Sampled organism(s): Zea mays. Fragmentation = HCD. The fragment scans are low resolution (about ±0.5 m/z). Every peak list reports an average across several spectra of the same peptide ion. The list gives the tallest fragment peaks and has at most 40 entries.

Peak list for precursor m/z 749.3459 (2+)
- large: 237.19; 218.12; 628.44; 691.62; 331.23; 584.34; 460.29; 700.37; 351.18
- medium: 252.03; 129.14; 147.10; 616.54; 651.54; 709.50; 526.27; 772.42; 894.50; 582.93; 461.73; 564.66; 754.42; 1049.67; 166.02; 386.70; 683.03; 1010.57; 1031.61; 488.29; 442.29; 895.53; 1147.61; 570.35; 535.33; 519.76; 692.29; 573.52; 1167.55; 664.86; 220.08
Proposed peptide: VHNHGASS[Phospho]PAELAK - fair, 80% / VHNHGAS[Phospho]SPAELAK - speculative, 20%
Explained peaks, taking the likeliest candidate: 147.10 is y1 | 218.12 is y2 | 331.23 is y3 | 460.29 is y4 | 628.44 is y6 | 1010.57 is y10 | 1147.61 is y11 | 237.19 is b2 | 351.18 is b3 | 488.29 is b4 | 519.76 is b10++ | 1167.55 is b11 | 584.34 is b11++ | 129.14 is y1-H2O | 442.29 is y4-H2O | 1049.67 is y11-H3PO4 | 220.08 is b2-NH3 | 772.42 is b8-H3PO4 | 386.70 is b8-H3PO4++ | 535.33 is b11-H3PO4++ | 700.37 is parent-H3PO4++